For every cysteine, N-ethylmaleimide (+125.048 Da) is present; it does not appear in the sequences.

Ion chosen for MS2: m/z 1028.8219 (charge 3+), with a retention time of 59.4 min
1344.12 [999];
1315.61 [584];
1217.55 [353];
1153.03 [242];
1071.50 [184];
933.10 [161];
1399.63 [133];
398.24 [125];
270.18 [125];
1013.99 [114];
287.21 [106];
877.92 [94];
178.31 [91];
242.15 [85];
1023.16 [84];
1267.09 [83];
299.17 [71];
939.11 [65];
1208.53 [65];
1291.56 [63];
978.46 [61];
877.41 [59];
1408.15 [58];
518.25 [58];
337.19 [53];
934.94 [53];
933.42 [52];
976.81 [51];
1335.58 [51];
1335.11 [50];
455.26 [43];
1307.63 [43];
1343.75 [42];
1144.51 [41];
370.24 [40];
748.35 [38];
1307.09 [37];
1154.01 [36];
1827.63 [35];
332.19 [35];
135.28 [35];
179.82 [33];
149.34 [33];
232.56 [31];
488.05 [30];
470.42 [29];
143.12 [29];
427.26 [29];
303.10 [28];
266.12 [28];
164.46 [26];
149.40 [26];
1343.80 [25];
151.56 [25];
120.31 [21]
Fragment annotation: 332.19 is y3, 518.25 is y5, 748.35 is y7, 1291.56 is y12, 877.92 is y16++, 934.94 is y17++, 978.46 is y18++, 1013.99 is y19++, 1071.50 is y20++, 1153.03 is y21++, 1217.55 is y22++, 1267.09 is y23++, 1315.61 is y24++, 1344.12 is y25++, 1408.15 is y26++, 270.18 is b3, 398.24 is b4, 455.26 is b5, 1144.51 is y21-NH3++, 1208.53 is y22-H2O++, 1307.09 is y24-NH3++, 1335.11 is y25-H2O++, 1335.58 is y25-NH3++, 1399.63 is y26-NH3++, 370.24 is a4, 1023.16 is p-NH3+++, 242.15 is int LQ, 299.17 is int GLQ
Matches:
1. VGLQGPVEYDASNPRPLPMEGETEGEQGK	almost certain, 99%
Modified residues: none
Theoretical neutral mass: 3083.4506 Da
Error: -2.2 ppm
Share of listed intensity explained: 76%
Backbone bonds with an ion: 15 of 28
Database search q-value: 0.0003
Precursor neutral mass: 3083.444 Da
Order taken from the database: V1-L3, P14-L17, P18-E22, T23-E24, G25-E26, Q27-K29

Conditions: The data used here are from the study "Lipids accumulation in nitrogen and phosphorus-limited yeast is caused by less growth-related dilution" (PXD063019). The study covers Yarrowia lipolytica and Rhodotorula toruloides. Sample details: strain: IFO0880; material: cells; method: label-free data-dependent acquisition, Orbitrap Fusion Lumos. Protein digestion was performed with trypsin. Fragmentation | HCD.